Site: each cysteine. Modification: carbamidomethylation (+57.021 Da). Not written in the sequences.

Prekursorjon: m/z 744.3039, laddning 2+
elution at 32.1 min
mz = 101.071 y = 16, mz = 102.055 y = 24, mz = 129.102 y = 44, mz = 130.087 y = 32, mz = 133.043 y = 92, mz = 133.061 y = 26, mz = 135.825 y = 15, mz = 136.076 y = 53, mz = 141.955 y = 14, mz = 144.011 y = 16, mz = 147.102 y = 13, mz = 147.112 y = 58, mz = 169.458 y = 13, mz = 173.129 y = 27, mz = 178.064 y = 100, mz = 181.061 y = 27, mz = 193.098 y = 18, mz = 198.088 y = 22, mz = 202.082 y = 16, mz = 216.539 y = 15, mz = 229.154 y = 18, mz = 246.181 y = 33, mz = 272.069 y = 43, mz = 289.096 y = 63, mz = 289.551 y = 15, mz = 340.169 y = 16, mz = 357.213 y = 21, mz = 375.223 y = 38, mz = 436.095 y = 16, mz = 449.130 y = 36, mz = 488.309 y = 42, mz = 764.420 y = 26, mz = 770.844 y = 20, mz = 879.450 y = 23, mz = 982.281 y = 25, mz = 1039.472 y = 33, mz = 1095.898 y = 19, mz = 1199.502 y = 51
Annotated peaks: 147.112 is y1 +K, 246.181 is y2 +V, 375.223 is y3 +E, 488.309 is y4 +I, 764.420 is y6 +FE, 879.450 is y7 +D, 1039.472 is y8 +C, 1199.502 is y9 +C, 289.096 is b2 +CQ, 449.130 is b3 +C, 129.102 is y1-H2O, 130.087 is y1-NH3, 229.154 is y2-NH3, 357.213 is y3-H2O, 272.069 is b2-NH3, 982.281 is b7-H2O, 133.043 is a1, 436.095 is internal CCD, 101.071 is immonium Q, 102.055 is immonium E
Rank 1: CQCCDFEIEVK (prob. 0.99)
Formula: C60H94N16O22S3
Calculated monoisotopic mass: 1486.5891 Da
Precursor error: +2.8 ppm
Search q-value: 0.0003

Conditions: Peptides were produced with trypsin as the protease. Measured on Q Exactive HF (HCD).